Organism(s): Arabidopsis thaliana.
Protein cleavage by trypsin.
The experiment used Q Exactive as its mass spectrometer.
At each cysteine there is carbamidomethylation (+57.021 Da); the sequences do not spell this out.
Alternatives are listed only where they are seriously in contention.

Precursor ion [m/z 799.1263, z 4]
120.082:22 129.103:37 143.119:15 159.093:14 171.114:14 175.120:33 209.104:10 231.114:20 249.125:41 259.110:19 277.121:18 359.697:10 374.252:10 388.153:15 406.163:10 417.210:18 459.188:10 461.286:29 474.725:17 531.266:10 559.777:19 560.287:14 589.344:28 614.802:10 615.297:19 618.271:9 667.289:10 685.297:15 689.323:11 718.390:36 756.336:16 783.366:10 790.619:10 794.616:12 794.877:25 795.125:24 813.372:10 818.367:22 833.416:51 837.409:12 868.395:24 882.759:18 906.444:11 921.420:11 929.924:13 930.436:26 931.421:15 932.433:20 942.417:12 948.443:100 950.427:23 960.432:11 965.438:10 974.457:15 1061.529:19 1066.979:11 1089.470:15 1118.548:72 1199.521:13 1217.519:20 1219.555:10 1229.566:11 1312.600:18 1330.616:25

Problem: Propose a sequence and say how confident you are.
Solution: EFEAAHAGFEQLKTDDSAQGLDDEQSAKR (99%)

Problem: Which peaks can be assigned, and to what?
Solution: imm. F = 120.082, internal-GL-CO = 143.119, internal-GL = 171.114, y1 = 175.120, internal-AH = 209.104, a2 = 249.125, b2-H2O = 259.110, b2 = 277.121, y6++ = 359.697, y3 = 374.252, b3-H2O = 388.153, b3 = 406.163, y7++ = 417.210, b4-H2O = 459.188, y4 = 461.286, y8++ = 474.725, y9++ = 531.266, y10++ = 559.777, y5 = 589.344, y11-H2O++ = 614.802, y11-NH3++ = 615.297, b6-H2O = 667.289, b6 = 685.297, y6 = 718.390, b7 = 756.336, prec-H2O++++ = 794.616, prec-NH3++++ = 794.877, prec-NH3++++ 13C = 795.125, y7 = 833.416, y16++ = 868.395, y24+++ = 882.759, y25+++ = 906.444, b17-H2O++ = 929.924, y8-H2O = 930.436, y8-NH3 = 931.421, y17++ = 932.433, b9-H2O = 942.417, y8 = 948.443, b9 = 960.432, b18-H2O++ = 965.438, b18++ = 974.457, y9 = 1061.529, b20++ = 1066.979, b10 = 1089.470, y10 = 1118.548, b11-H2O = 1199.521, b11 = 1217.519, y11-NH3 = 1229.566, b12-H2O = 1312.600, b12 = 1330.616

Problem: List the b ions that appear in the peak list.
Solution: b2, b3, b6, b7, b9, b10, b11, b12, b18 and b20.

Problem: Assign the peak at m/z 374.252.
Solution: m/z 374.252 is identified as y3, representing the last 3 residues (AKR), charge 1+.

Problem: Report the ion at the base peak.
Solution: m/z 948.443 is labelled y8, which refers to the last 8 residues (DDEQSAKR), charge 1+.

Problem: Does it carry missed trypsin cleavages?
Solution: The sequence shows 2: after K13 and K28.